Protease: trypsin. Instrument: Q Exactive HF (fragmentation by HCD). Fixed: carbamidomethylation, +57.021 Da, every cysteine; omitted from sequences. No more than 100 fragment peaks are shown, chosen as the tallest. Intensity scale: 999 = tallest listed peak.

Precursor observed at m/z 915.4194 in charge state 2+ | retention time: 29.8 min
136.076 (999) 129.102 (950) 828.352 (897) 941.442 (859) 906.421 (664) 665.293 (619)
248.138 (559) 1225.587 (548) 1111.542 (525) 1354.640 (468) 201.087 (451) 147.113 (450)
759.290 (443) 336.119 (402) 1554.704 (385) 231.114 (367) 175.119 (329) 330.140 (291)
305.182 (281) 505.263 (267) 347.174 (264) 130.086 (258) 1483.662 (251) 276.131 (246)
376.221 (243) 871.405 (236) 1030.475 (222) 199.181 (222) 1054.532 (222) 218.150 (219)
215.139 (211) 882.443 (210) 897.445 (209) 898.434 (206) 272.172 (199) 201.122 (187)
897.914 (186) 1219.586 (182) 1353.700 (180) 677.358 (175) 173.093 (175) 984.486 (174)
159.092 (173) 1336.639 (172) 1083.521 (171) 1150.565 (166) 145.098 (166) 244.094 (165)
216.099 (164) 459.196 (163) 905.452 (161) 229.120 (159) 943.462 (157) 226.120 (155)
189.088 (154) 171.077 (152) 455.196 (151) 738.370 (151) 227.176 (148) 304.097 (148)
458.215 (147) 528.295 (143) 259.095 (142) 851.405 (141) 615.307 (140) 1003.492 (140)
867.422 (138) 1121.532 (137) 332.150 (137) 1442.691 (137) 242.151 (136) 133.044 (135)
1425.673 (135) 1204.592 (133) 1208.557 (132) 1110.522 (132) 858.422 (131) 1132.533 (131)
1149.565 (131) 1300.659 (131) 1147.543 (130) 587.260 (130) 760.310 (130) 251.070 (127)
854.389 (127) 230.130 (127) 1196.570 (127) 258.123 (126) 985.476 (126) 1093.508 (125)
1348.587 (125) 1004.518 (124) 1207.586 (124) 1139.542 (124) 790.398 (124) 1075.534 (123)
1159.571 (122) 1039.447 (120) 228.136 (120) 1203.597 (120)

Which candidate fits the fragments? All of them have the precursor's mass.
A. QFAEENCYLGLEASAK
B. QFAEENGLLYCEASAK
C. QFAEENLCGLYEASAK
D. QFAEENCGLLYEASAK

Option B. Ion matches (b and y): 13 for A, 17 for B, 13 for C and 13 for D.

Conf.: 99%
Fragment assignments:
147.113  y1 +K
218.150  y2 +A
305.182  y3 +S
376.221  y4 +A
505.263  y5 +E
665.293  y6 +C
828.352  y7 +Y
941.442  y8 +L
1054.532  y9 +L
1111.542  y10 +G
1225.587  y11 +N
1354.640  y12 +E
1483.662  y13 +E
1554.704  y14 +A
851.405  y15^2 +F
276.131  b2 +QF
347.174  b3 +A
129.102  y1-18
130.086  y1-17
201.122  y2-17
1207.586  y11-18
1208.557  y11-17
1336.639  y12-18
258.123  b2-18
330.140  b3-17
459.196  b4-17
759.290  b7-17
871.405  b8-18
984.486  b9-18
985.476  b9-17
1147.543  b10-18
248.138  a2
906.421  parent-18^2
173.093  int. AE-28
199.181  int. LL-28
201.087  int. AE
216.099  int. EN-28
227.176  int. LL
244.094  int. EN
259.095  int. EE
133.044  Imm-C(cam)
136.076  Imm-Y